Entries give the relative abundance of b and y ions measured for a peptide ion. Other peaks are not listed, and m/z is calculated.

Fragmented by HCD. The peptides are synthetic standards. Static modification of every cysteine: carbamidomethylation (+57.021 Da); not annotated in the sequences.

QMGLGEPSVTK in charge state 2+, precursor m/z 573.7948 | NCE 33
1018.524;80 = y10
1000.477;20 = b10
887.483;569 = y9
830.462;90 = y8
717.378;899 = y7
660.356;60 = y6
531.314;999 = y5
434.261;50 = y4
430.212;10 = b4
359.193;10 = y7^2
347.229;90 = y3
317.128;110 = b3
260.106;120 = b2
248.160;350 = y2
147.113;150 = y1

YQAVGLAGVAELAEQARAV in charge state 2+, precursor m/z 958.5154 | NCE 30
1624.902;220 = y17
1454.796;739 = y15
1397.775;200 = y14
1284.691;819 = y13
1213.654;989 = y12
1156.632;150 = y11
1059.547;150 = b11
1057.564;749 = y10
986.527;210 = y9
899.976;110 = b18^2
859.467;90 = b9
857.484;230 = y8
744.400;290 = y7
673.363;150 = y6
632.340;120 = b6
544.320;160 = y5
519.256;100 = b5
462.235;180 = b4
416.262;120 = y4
363.166;999 = b3
345.224;90 = y3
292.129;899 = b2

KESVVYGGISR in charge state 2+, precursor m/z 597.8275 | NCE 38
1066.553;559 = y10
937.510;999 = y9
850.478;220 = y8
751.410;659 = y7
652.341;659 = y6
543.314;20 = b5
489.278;300 = y5
444.245;40 = b4
432.257;40 = y4
345.177;50 = b3
262.151;30 = y2
258.145;180 = b2
175.119;140 = y1

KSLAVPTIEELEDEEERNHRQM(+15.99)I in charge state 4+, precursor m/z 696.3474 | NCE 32
1142.529;40 = y18^2
1110.543;40 = b19^2
1099.542;20 = y8
1094.003;80 = y17^2
1068.594;120 = b10
1043.479;160 = y16^2
986.937;559 = y15^2
939.551;130 = b9
922.416;490 = y14^2
857.894;549 = y13^2
814.399;20 = y6
810.508;270 = b8
801.352;839 = y12^2
762.022;120 = y18^3
740.697;20 = b19^3
736.831;470 = y11^2
700.356;30 = y5
697.424;619 = b7
679.318;240 = y10^2
614.796;80 = y9^2
596.377;40 = b6
572.265;50 = y13^3
563.297;20 = y4
550.275;100 = y8^2
534.800;20 = b10^2
534.571;20 = y12^3
499.324;999 = b5
485.754;90 = y7^2
470.279;40 = b9^2
405.758;20 = b8^2
400.255;130 = b4
349.216;70 = b7^2
329.218;50 = b3
298.692;60 = b6^2
216.134;40 = b2
132.102;30 = y1

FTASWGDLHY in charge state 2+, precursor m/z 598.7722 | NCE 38
1049.469;70 = y9
948.421;200 = y8
877.384;200 = y7
790.352;170 = y6
650.293;20 = b6
604.273;300 = y5
547.251;70 = y4
525.238;10 = y9^2
432.224;230 = y3
407.193;20 = b4
395.680;10 = y6^2
319.140;999 = y2
249.123;260 = b2
182.081;20 = y1

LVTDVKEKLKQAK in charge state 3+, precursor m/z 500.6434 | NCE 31
972.620;10 = y8
844.525;40 = y7
715.482;20 = y6
693.919;210 = y12^2
677.409;10 = b12^2
644.385;999 = y11^2
593.861;70 = y10^2
587.388;20 = y5
536.348;170 = y9^2
486.814;50 = y8^2
474.303;30 = y4
346.208;20 = y3
218.150;30 = y2
213.160;130 = b2
147.113;50 = y1

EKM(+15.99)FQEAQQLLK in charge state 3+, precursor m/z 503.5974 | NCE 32
880.387;20 = b7
829.478;639 = y7
809.350;50 = b6
700.435;999 = y6
690.371;50 = y11^2
680.307;70 = b5
629.398;849 = y5
504.726;30 = b8^2
501.340;549 = y4
479.272;100 = y8^2
440.697;20 = b7^2
405.180;130 = b3
373.281;410 = y3
350.721;40 = y6^2
340.657;20 = b5^2
315.203;50 = y5^2
260.197;619 = y2
258.145;110 = b2
147.113;889 = y1

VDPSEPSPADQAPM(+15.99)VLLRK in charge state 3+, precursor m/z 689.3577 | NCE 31
1538.836;20 = y14
1354.751;40 = y12
1186.661;40 = y10
1071.634;70 = y9
983.999;10 = y18^2
943.576;70 = y8
926.485;180 = y17^2
877.959;180 = y16^2
872.539;350 = y7
834.443;70 = y15^2
775.486;30 = y6
769.922;999 = y14^2
721.395;130 = y13^2
677.879;589 = y12^2
629.353;20 = y11^2
628.450;50 = y5
593.834;30 = y10^2
536.321;30 = y9^2
529.382;70 = y4
528.230;60 = b5
472.292;40 = y8^2
436.773;340 = y7^2
416.298;40 = y3
399.187;10 = b4
303.214;40 = y2
215.103;120 = b2
147.113;40 = y1